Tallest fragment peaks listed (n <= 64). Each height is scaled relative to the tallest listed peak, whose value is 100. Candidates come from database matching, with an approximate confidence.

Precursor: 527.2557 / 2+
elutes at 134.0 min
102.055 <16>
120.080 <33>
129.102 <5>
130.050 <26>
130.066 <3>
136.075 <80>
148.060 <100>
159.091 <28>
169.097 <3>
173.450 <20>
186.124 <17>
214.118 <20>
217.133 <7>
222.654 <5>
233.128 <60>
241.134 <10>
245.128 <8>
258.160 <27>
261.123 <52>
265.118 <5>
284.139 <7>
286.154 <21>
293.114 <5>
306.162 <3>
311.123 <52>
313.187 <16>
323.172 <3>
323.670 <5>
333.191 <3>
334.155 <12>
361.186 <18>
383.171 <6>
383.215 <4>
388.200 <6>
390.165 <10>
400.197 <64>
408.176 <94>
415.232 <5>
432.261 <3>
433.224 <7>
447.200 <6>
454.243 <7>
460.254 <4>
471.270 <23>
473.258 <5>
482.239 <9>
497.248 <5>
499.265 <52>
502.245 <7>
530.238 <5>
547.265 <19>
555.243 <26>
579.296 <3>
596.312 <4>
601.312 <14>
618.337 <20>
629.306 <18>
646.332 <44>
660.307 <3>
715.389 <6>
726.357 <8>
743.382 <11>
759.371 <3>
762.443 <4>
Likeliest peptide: WVNVFPYE
Match confidence: 99%
Formula: C53H68N10O13; Precursor mass error: +0.1 ppm; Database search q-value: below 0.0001; Source protein: Aminoglycoside phosphotransferase domain-containing protein (CLOSTASPAR_00705, C0CUL3); Neutral mass: 1052.497 Da
Peak assignments: 148.060: y1, 408.176: y3, 136.075: Imm-Y, 400.197: b3, 233.128: internal-PY-CO, 261.123: internal-PY, 311.123: y2, 499.265: b4, 646.332: b5, 120.080: Imm-F, 159.091: Imm-W, 258.160: a2, 555.243: y4, 130.050: y1-H2O, 471.270: a4, 286.154: b2, 214.118: internal-VN, 618.337: a5, 361.186: internal-NVF, 629.306: b5-NH3, 186.124: internal-VN-CO, 313.187: internal-VNV, 102.055: Imm-E, 743.382: b6, 390.165: y3-H2O, 482.239: b4-NH3, 245.128: internal-FP, 726.357: b6-NH3, 217.133: internal-FP-CO, 715.389: a6, 383.171: b3-NH3, 293.114: y2-H2O, 460.254: internal-VNVF

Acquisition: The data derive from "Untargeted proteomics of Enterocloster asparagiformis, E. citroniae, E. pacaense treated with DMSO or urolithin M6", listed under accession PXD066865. Study of urolithin metabolism by gut Enterocloster species. Cultures of E. asparagiformis, E. citroniae and E. pacaense were treated with urolithin M6 or DMSO vehicle, and untargeted proteomics was used to find proteins induced by the urolithin, leading to a 10-hydroxy urolithin dehydroxylase operon (uxd). The sample: material: cell lysate; treatment: vehicle (DMSO); time: 4 h. Protease for the digest: trypsin. MS instrument: Orbitrap Fusion.